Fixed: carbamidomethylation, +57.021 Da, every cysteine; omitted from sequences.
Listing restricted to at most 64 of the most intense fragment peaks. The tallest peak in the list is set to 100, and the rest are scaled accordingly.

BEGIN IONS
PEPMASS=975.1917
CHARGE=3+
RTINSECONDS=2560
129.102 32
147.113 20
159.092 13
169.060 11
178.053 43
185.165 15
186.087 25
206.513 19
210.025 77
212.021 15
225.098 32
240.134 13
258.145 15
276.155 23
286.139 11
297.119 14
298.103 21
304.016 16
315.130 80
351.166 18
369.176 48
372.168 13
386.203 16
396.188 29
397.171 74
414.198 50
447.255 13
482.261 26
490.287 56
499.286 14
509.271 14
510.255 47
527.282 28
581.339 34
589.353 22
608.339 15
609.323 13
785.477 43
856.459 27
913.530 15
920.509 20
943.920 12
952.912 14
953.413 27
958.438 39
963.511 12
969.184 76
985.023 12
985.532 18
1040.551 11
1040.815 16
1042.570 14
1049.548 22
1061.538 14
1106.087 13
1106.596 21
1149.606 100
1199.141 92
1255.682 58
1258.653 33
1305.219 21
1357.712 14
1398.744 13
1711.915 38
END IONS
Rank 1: QGEVIVSIEEKPKEVSEEQPVVTLEK - firm
PTMs: none
Monoisotopic mass: 2922.5437 Da
Bonds covered: 19 of 25
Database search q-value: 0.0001
Protein match: Nuclear autoantigenic sperm protein (NASP, P49321)
Residues: 263-288
Fragment annotation: 129.102: y1-18, 147.113: y1, 169.060: b2-17, 186.087: b2, 258.145: y2-18, 276.155: y2, 286.139: int GEV, 297.119: b3-18, 298.103: b3-17, 315.130: b3, 386.203: a4, 396.188: b4-18, 397.171: b4-17, 414.198: b4, 490.287: y4, 499.286: a5, 509.271: b5-18, 510.255: b5-17, 527.282: b5, 589.353: y5, 608.339: b6-18, 609.323: b6-17, 785.477: y7, 856.459: y15^2+, 913.530: y8, 920.509: y16^2+, 969.184: parent-18^3+, 985.023: y17^2+, 985.532: y17^2+ 13C, 1040.551: y18-18^2+, 1042.570: y9, 1049.548: y18^2+, 1061.538: b19-17^2+, 1106.087: y19^2+, 1106.596: y19^2+ 13C, 1149.606: y20^2+, 1199.141: y21^2+, 1255.682: y22^2+, 1258.653: y11, 1305.219: y23^2+, 1357.712: y12, 1711.915: y15

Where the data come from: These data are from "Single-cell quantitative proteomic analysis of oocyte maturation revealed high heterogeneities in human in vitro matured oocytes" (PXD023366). In terms of species, the sample is from Homo sapiens. Experimental condition: material: oocyte (single cell); time: germinal vesicle stage; treatment: none (immature). Protein digestion was performed with trypsin. Measured on Q Exactive HF (HCD).